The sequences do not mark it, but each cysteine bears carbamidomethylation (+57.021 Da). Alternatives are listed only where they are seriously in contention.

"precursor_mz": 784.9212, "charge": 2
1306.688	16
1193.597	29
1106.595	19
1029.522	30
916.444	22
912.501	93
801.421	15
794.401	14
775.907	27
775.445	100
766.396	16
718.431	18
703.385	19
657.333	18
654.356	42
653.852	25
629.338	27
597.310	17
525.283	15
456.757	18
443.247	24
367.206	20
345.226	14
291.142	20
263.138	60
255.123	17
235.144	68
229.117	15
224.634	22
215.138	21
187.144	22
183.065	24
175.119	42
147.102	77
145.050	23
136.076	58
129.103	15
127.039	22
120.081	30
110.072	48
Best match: YVLSGHHGPIYGLR (very high, 99%)
PTMs: none
Error: +1.2 ppm
Bond coverage: 10 of 13
Measured neutral mass: 1567.828 Da
Order taken from the database: P9-Y11, G12-L13
Assigned peaks: [(775.445, "y7"), (912.501, "y8"), (235.144, "a2"), (263.138, "b2"), (136.076, "immonium Y"), (110.072, "immonium H"), (175.119, "y1"), (1193.597, "y11"), (629.338, "a6"), (775.907, "parent-H2O^2"), (653.852, "y12^2"), (1106.595, "y10"), (703.385, "y13^2"), (456.757, "y8^2"), (657.333, "b6"), (718.431, "y6"), (597.310, "y11^2"), (1306.688, "y12"), (766.396, "a7"), (525.283, "y9^2"), (794.401, "b7"), (345.226, "y3")]

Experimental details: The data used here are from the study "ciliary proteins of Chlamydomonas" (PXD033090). The sample material stems from Chlamydomonas reinhardtii. Conditions of this sample: strain: 21gr (CC-1690, mt+); genotype: wild type; material: cilia. Proteins were digested with trypsin. Instrument: Q Exactive HF, HCD.